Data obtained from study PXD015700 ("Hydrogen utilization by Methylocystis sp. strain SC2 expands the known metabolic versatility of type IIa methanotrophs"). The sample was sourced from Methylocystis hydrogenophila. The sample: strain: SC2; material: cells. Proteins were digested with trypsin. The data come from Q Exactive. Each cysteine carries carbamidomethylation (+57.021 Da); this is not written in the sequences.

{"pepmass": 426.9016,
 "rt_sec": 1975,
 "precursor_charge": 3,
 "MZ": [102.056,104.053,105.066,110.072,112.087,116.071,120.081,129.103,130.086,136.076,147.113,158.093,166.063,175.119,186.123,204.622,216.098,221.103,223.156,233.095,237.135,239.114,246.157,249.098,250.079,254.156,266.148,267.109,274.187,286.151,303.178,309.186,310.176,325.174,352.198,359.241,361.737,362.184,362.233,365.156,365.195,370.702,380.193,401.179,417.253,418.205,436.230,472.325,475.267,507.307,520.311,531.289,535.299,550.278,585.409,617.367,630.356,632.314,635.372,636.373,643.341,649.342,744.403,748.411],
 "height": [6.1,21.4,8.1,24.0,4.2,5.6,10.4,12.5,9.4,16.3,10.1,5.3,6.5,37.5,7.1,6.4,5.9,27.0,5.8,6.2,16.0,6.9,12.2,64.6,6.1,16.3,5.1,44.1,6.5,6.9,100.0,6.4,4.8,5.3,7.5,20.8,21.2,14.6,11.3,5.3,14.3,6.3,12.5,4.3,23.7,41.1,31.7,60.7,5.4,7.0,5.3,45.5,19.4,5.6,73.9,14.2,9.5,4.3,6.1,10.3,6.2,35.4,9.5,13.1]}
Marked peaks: 175.119 (y1); 303.178 (y2); 418.205 (y3); 531.289 (y4); 266.148 (y4++); 630.356 (y5); 744.403 (y6); 237.135 (b2); 365.195 (b3); 436.230 (b4); 535.299 (b5); 649.342 (b6); 325.174 (b6++); 748.411 (b7); 158.093 (y1-NH3); 286.151 (y2-NH3); 401.179 (y3-NH3); 632.314 (b6-NH3); 507.307 (a5); 110.072 (Imm-H); 112.087 (Imm-R-NH3)
Leading candidate: VHQAVNVLDQR - 99%
Modifications: none
Elemental formula: C54H91N19O17
Precursor mass error: -0.8 ppm
Matched intensity: 41%
Backbone bonds with an ion: 9 of 10
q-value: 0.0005
Order not shown by the fragments: V1-H2
Apparently also in the isolation window: EHILLAR (2+), giving 246.157 (y2); 267.109 (b2); 359.241 (y3); 380.193 (b3); 472.325 (y4); 585.409 (y5)